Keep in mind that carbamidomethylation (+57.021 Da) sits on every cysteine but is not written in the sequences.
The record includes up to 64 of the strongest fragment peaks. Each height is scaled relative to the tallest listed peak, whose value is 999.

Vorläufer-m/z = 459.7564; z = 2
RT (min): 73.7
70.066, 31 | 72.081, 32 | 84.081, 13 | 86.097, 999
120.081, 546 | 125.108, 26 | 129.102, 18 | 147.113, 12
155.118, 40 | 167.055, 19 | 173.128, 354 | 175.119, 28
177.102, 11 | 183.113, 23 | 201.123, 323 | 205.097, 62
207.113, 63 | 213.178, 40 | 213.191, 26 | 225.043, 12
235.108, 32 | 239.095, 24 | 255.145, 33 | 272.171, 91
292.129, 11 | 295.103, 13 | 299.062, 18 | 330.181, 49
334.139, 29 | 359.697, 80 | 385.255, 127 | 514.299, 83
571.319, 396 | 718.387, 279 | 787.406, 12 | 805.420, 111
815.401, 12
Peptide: LSFGELPR
ID confidence: 99%
Also possible: none close
Chemical formula: C42H67N11O12
Error: +1.3 ppm
Intensity explained: 93%
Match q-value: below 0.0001
Taxon: Cryptococcus neoformans
Order not shown by the fragments: none
Fragment ions: 86.097 = imm(L/I), 120.081 = imm(F), 571.319 = y5, 173.128 = a2, 201.123 = b2, 718.387 = y6, 385.255 = y3, 805.420 = y7, 272.171 = y2, 514.299 = y4, 359.697 = y6++, 207.113 = internal SF-CO, 205.097 = internal FG, 330.181 = b3-H2O, 255.145 = y2-NH3, 235.108 = internal SF, 70.066 = imm(P), 334.139 = internal FGE, 175.119 = y1, 183.113 = b2-H2O, 787.406 = y7-H2O, 177.102 = internal FG-CO, 292.129 = internal SFG

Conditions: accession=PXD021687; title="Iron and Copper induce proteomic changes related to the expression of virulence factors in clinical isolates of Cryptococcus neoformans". In terms of species, the sample is from Cryptococcus neoformans VNI. The protein sample was treated with trypsin for digestion. These spectra were measured on Q Exactive HF.